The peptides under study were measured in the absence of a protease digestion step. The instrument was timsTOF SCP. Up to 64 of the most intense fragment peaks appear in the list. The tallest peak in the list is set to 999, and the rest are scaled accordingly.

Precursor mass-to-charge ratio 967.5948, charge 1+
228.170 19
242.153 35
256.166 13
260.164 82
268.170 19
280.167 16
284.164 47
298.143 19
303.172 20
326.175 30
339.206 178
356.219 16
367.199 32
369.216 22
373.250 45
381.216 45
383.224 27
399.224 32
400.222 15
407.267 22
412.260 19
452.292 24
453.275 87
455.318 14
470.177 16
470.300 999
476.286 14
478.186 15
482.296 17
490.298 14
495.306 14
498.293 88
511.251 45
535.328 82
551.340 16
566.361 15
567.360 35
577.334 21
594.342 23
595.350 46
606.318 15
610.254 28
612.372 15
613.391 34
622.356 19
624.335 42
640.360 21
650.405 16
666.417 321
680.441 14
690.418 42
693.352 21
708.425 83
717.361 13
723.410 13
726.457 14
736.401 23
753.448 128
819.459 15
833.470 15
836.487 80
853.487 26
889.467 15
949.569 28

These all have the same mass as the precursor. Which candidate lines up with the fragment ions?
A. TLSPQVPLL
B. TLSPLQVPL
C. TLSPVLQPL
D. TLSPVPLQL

Answer: D

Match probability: 99%
Assignments:
242.15,y2-H2O
260.16,y2
284.16,internal SPV
339.21,internal PLQ
373.25,y3
381.22,b4-H2O
399.22,b4
400.22,b4 M+1
407.27,internal PVPL
452.29,y4-H2O
453.28,y4-NH3
470.30,y4
498.29,b5
535.33,internal PVPLQ
577.33,b6-H2O
595.35,b6
666.42,y6
680.44,a7
690.42,b7-H2O
708.43,b7
753.45,y7
819.46,b8-NH3
836.49,b8
949.57,prec-H2O